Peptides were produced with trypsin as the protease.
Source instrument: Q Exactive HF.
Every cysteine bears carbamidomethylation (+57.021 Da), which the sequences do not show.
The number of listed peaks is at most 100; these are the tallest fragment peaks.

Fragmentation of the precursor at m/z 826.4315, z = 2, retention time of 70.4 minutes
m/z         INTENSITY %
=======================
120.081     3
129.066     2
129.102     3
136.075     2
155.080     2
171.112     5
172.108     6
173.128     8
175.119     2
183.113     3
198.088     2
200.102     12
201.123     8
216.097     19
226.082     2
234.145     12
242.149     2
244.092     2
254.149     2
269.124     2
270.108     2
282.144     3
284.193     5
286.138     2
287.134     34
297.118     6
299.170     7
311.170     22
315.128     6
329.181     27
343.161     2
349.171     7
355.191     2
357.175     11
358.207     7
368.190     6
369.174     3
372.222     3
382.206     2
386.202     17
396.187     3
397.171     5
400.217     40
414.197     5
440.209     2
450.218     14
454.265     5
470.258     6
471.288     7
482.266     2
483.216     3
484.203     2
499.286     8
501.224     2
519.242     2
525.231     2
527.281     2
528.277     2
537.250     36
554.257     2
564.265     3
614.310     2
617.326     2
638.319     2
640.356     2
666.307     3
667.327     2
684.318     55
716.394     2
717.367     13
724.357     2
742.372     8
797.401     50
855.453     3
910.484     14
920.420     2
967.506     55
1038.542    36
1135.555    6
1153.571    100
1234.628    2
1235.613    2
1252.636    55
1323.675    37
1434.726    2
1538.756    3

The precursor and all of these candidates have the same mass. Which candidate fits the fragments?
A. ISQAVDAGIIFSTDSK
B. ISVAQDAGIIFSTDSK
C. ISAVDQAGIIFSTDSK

Best fit: A

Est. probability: 99%
Assigned peaks: {"234.15": "y2", "349.17": "y3", "450.22": "y4", "537.25": "y5", "684.32": "y6", "797.40": "y7", "910.48": "y8", "967.51": "y9", "1038.54": "y10", "1153.57": "y11", "1252.64": "y12", "1323.68": "y13", "1538.76": "y15", "201.12": "b2", "329.18": "b3", "400.22": "b4", "499.29": "b5", "614.31": "b6", "742.37": "b8", "855.45": "b9", "129.10": "y1-H2O", "519.24": "y5-H2O", "666.31": "y6-H2O", "1135.56": "y11-H2O", "1234.63": "y12-H2O", "1235.61": "y12-NH3", "717.37": "y14-H2O²⁺", "183.11": "b2-H2O", "311.17": "b3-H2O", "382.21": "b4-H2O", "724.36": "b8-H2O", "173.13": "a2", "372.22": "a4", "471.29": "a5", "129.07": "AG internal", "171.11": "AV internal", "172.11": "QA-CO internal", "198.09": "SQ-H2O internal", "200.10": "QA internal", "216.10": "SQ internal", "242.15": "AGI internal", "244.09": "DAG internal", "269.12": "SQA-H2O internal", "284.19": "GII internal", "286.14": "AVD internal", "287.13": "SQA internal", "299.17": "QAV internal", "343.16": "VDAG internal", "357.18": "AVDA internal", "386.20": "SQAV internal", "414.20": "QAVD internal", "120.08": "imm. F"}